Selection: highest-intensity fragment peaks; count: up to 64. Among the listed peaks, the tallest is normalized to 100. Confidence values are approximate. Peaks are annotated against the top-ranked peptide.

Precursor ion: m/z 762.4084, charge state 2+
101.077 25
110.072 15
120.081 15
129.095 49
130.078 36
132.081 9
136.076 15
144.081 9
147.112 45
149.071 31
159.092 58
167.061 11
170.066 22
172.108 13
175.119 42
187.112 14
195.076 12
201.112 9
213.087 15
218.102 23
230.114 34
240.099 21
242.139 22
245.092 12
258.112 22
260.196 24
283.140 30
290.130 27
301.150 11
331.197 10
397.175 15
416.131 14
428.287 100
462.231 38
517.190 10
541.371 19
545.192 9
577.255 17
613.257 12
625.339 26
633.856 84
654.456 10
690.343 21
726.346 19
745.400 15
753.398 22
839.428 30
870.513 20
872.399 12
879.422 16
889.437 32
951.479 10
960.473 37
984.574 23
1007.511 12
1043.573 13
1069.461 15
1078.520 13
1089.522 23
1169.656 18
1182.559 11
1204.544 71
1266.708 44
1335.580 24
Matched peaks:
428.287  y4
633.856  y12++
147.112  y1
1266.708  y12
230.114  a2
283.140  internal PGQ
625.339  y12-NH3++
260.196  y2
984.574  y9
258.112  b2
753.398  precursor-H2O++
240.099  b2-H2O
541.371  y5
1169.656  y11
1078.520  b10-H2O
613.257  internal PGQNSE
654.456  y6
Potential peptides:
  QEPGQNSEILPALK 99%
Mods: none; Elemental formula: C66H110N18O23; Explained intensity: 36%; Bonds covered: 8 of 13; From protein: Glutathione peroxidase (GPX3, A0A8V0YPP2); Stretches of unproven order: Q1-E2, G4-Q5, N6-E8, P11-A12
Probable second peptide in the scan: WMDEAQALDTADR (2+), giving y1 175.119, y4 462.231, y5 577.255, y6 690.343, y8 889.437, y9 960.473, y10 1089.522, y11 1204.544, y12 1335.580

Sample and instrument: Taxon: Gallus gallus. Proteolytic enzyme: trypsin. For these measurements the instrument was Q Exactive.